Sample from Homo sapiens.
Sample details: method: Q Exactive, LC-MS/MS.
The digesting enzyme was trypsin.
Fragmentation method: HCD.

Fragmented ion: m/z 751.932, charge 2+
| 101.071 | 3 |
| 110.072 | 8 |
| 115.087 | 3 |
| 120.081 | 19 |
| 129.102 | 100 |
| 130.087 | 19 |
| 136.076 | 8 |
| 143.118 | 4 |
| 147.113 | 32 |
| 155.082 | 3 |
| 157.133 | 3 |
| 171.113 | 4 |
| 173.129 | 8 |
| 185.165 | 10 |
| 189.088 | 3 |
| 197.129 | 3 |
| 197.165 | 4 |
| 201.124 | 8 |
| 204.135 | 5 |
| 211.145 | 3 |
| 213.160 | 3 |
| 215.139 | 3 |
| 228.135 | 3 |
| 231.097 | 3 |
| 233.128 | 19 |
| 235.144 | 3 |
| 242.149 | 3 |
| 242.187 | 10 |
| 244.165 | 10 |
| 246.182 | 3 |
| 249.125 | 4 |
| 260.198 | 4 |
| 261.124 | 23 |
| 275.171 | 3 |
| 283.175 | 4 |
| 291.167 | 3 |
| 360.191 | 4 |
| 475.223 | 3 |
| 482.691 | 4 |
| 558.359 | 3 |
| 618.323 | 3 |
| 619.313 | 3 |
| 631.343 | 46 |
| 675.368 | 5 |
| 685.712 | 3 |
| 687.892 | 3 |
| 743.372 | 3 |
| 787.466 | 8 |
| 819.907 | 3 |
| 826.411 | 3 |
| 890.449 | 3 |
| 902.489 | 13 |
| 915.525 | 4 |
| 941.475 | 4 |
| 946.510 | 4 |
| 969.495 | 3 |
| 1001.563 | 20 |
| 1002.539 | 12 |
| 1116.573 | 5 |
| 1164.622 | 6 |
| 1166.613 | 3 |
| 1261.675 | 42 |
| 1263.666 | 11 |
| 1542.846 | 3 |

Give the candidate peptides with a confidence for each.
KIPYVDTQGQLIK
ID confidence: confident, 99%

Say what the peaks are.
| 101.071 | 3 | imm(Q)
| 110.072 | 8 | ?
| 115.087 | 3 | ?
| 120.081 | 19 | ?
| 129.102 | 100 | y1-H2O
| 130.087 | 19 | y1-NH3
| 136.076 | 8 | imm(Y)
| 143.118 | 4 | ?
| 147.113 | 32 | y1
| 155.082 | 3 | ?
| 157.133 | 3 | ?
| 171.113 | 4 | ?
| 173.129 | 8 | ?
| 185.165 | 10 | ?
| 189.088 | 3 | ?
| 197.129 | 3 | ?
| 197.165 | 4 | ?
| 201.124 | 8 | ?
| 204.135 | 5 | ?
| 211.145 | 3 | ?
| 213.160 | 3 | ?
| 215.139 | 3 | ?
| 228.135 | 3 | ?
| 231.097 | 3 | ?
| 233.128 | 19 | ?
| 235.144 | 3 | ?
| 242.149 | 3 | ?
| 242.187 | 10 | b2
| 244.165 | 10 | ?
| 246.182 | 3 | ?
| 249.125 | 4 | ?
| 260.198 | 4 | y2
| 261.124 | 23 | ?
| 275.171 | 3 | ?
| 283.175 | 4 | ?
| 291.167 | 3 | ?
| 360.191 | 4 | internal PYV
| 475.223 | 3 | ?
| 482.691 | 4 | ?
| 558.359 | 3 | y5
| 618.323 | 3 | ?
| 619.313 | 3 | ?
| 631.343 | 46 | y11^2
| 675.368 | 5 | ?
| 685.712 | 3 | ?
| 687.892 | 3 | y12^2
| 743.372 | 3 | ?
| 787.466 | 8 | y7
| 819.907 | 3 | ?
| 826.411 | 3 | ?
| 890.449 | 3 | ?
| 902.489 | 13 | y8
| 915.525 | 4 | ?
| 941.475 | 4 | ?
| 946.510 | 4 | ?
| 969.495 | 3 | ?
| 1001.563 | 20 | y9
| 1002.539 | 12 | b9
| 1116.573 | 5 | ?
| 1164.622 | 6 | y10
| 1166.613 | 3 | ?
| 1261.675 | 42 | y11
| 1263.666 | 11 | ?
| 1542.846 | 3 | ?